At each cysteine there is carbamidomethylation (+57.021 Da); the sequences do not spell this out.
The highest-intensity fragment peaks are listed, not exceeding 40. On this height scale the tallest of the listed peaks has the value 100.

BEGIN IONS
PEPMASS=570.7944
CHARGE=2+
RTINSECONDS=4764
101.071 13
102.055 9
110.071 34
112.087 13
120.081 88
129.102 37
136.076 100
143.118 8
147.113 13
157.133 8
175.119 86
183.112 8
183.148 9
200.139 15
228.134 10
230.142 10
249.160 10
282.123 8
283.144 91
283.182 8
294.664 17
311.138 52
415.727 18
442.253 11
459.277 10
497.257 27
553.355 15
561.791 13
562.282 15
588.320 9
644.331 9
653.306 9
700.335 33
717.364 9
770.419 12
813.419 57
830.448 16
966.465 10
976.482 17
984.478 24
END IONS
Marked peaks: 136.076 imm(Y), 283.144 a2, 120.081 imm(F), 175.119 y1, 813.419 y6-NH3, 311.138 b2, 700.335 y5-NH3, 497.257 y7^2, 415.727 y6^2, 294.664 y4^2, 976.482 y7-NH3, 830.448 y6, 562.282 prec-NH3^2, 112.087 imm(R-NH3), 561.791 prec-H2O^2, 101.071 imm(Q), 442.253 y3-NH3, 459.277 y3, 966.465 b7, 717.364 y5, 102.055 imm(E), 588.320 y4
Potential peptides:
- FYLEEQRR	99%
Calculated mass: 1139.5724 Da
Precursor error: +1.7 ppm
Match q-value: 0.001
Observed mass: 1139.574 Da
Peptide ends: one end was not made by the enzyme
Order taken from the database: Q6-R7

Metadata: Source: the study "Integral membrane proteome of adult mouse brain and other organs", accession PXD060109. Derived from Mus musculus. Enzyme used for proteolysis: trypsin.